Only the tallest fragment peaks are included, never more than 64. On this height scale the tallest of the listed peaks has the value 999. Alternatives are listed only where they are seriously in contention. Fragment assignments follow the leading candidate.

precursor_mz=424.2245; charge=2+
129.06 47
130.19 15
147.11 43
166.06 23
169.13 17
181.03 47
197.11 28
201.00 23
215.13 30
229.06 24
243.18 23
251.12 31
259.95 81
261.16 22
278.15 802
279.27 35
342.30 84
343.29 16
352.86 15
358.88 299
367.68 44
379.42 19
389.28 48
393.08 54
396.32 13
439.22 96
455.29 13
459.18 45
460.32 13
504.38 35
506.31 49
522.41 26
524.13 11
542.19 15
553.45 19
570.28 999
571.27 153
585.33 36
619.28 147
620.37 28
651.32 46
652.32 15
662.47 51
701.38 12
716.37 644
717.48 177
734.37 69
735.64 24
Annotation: 147.11 y1 +K, 278.15 y2 +M, 393.08 y3 +D, 506.31 y4 +L, 619.28 y5 +L, 716.37 y6 +P, 358.88 y6 2+, 229.06 b2 +MP, 342.30 b3 +L, 455.29 b4 +L, 570.28 b5 +D, 701.38 b6 +M, 129.06 y1-H2O, 201.00 a2, 571.27 b5 13C, 620.37 y5 13C, 717.48 y6 13C
Leading candidate: MPLLDMK [0.99]
Calculated mass: 846.4343 Da | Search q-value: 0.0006 | Neutral mass: 846.434 Da | Order not shown by the fragments: none

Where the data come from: Source organism: Bacillus subtilis subsp. subtilis str. 168. Conditions of this sample: strain: 168; material: cells; medium: LB; extract: anti-FLAG affinity pull-down, in-gel tryptic digest. Proteins were proteolysed with trypsin. These spectra were measured on Q Exactive Plus. Fragment masses are of low resolution, good to about 0.5 m/z.